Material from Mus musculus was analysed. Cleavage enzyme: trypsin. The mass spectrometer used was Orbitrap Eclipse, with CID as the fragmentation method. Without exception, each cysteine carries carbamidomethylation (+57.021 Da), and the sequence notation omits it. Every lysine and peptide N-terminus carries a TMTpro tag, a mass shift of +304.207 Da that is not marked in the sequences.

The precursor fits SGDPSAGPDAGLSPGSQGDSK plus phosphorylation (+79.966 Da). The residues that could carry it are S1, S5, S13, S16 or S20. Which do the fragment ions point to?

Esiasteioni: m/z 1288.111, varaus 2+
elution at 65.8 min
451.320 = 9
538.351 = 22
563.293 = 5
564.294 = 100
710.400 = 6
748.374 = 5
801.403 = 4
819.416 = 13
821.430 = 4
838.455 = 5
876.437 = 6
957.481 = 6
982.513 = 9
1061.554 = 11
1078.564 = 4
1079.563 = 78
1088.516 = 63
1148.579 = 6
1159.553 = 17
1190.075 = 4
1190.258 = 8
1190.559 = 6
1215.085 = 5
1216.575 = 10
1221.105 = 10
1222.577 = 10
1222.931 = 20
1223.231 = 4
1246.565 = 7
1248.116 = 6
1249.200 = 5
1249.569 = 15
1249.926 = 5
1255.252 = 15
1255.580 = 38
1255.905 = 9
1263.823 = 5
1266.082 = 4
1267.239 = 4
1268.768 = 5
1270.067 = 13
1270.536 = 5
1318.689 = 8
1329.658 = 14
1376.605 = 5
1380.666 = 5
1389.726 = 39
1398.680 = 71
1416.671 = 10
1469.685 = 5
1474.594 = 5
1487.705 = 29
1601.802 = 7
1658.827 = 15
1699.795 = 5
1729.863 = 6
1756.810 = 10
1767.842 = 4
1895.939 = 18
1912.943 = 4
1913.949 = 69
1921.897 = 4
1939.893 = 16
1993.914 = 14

Putting the modification on S13 matches y7+ at 982.513 and y8+ at 1079.563; putting it on S16 does not. Compatible with y2+ at 538.351, y7+ at 982.513 and y8+ at 1079.563: S13. Not compatible: S20. Take b9+ at 1088.516, b10+ at 1159.553 and y12+ at 1487.705: this evidence fits S13 and not S5. Site = S13; peptide = SGDPSAGPDAGLS(ph)PGSQGDSK.

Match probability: 0.99
Interpreted peaks: y1+ (451.320), y2+ (538.351), b3+ (564.294), y4+ (710.400), b5+ (748.374), b6-H2O+ (801.403), b6+ (819.416), y5-NH3+ (821.430), y5+ (838.455), b7+ (876.437), y18-H3PO4++ (957.481), y7+ (982.513), y8-H2O+ (1061.554), y8+ (1079.563), b9+ (1088.516), y9-H3PO4+ (1148.579), b10+ (1159.553), b11+ (1216.575), y9+ (1246.565), y11-H3PO4+ (1318.689), b12+ (1329.658), y12-H3PO4+ (1389.726), b13-H3PO4+ (1398.680), y11+ (1416.671), y12-H2O+ (1469.685), y12+ (1487.705), y14-H3PO4+ (1601.802), y15-H3PO4+ (1658.827), y14+ (1699.795), y16-H3PO4+ (1729.863), y15+ (1756.810), b17-H3PO4+ (1767.842), y18-H3PO4+ (1913.949), b19-H3PO4+ (1939.893), y18-H2O+ (1993.914)